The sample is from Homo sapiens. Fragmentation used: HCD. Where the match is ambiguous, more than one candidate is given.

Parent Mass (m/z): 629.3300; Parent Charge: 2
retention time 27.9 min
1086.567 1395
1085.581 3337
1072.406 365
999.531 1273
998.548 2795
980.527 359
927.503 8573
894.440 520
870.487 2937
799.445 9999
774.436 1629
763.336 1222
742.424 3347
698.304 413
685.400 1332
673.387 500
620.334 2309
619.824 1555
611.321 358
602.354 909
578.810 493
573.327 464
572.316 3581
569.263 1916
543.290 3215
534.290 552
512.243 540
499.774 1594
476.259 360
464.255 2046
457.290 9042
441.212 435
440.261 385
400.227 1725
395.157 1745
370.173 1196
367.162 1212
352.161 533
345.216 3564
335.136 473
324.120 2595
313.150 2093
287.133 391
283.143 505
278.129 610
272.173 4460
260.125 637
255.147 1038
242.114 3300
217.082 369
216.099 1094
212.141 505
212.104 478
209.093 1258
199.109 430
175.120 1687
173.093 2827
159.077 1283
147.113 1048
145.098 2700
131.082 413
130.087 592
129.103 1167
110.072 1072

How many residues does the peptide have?
Residue count: 14.

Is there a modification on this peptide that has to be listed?
Nope.

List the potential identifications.
TASAGAGGIDGKPR
ID confidence: 0.99

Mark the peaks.
175.120	y1
272.173	y2
457.290	y4
572.316	y5
685.400	y6
742.424	y7
799.445	y8
400.227	y8^2
870.487	y9
927.503	y10
464.255	y10^2
998.548	y11
499.774	y11^2
1085.581	y12
543.290	y12^2
578.810	y13^2
173.093	b2
260.125	b3
255.147	y2-NH3
440.261	y4-NH3
980.527	y11-H2O
534.290	y12-H2O^2
242.114	b3-H2O
313.150	b4-H2O
370.173	b5-H2O
441.212	b6-H2O
145.098	a2
620.334	p-H2O^2
131.082	internal-AS-CO
159.077	internal-AS
216.099	internal-SAG

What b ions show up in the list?
b2 and b3.

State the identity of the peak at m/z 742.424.
m/z 742.424 is due to y7, that is, the last 7 residues (GIDGKPR), charge 1+.

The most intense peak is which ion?
The peak at m/z 799.445 is y8: the last 8 residues (GGIDGKPR), charge 1+.